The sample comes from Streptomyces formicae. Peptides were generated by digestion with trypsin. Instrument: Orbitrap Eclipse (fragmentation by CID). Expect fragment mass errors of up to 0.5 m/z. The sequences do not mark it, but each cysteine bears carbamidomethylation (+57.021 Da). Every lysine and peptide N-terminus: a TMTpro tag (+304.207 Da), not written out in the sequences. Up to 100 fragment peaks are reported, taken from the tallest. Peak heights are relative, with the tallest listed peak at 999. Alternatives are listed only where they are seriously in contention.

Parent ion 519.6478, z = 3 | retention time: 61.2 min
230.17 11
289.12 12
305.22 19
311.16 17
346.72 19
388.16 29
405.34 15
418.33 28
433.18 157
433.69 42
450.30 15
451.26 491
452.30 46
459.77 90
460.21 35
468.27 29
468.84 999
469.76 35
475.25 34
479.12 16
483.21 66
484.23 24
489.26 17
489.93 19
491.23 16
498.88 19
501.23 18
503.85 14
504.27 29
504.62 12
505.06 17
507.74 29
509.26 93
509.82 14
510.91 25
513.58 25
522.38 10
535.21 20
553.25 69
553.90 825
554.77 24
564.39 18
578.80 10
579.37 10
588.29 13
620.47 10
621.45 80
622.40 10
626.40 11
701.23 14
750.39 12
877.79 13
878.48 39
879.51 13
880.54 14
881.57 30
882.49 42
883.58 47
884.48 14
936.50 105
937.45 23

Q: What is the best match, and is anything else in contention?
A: FTPSGAAVAK
Posterior probability: 0.99

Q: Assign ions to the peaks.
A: 433.18 is b6 2+, 451.26 is y1, 452.30 is b1, 459.77 is b7-H2O 2+, 468.84 is b7 2+, 504.27 is y2-H2O, 509.26 is b8-H2O 2+, 621.45 is y3, 936.50 is b7, 937.45 is b7 isotope

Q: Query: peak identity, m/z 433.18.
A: The peak at m/z 433.18 belongs to b6 2+, i.e. the first 6 residues (FTPSGA), charge 2+.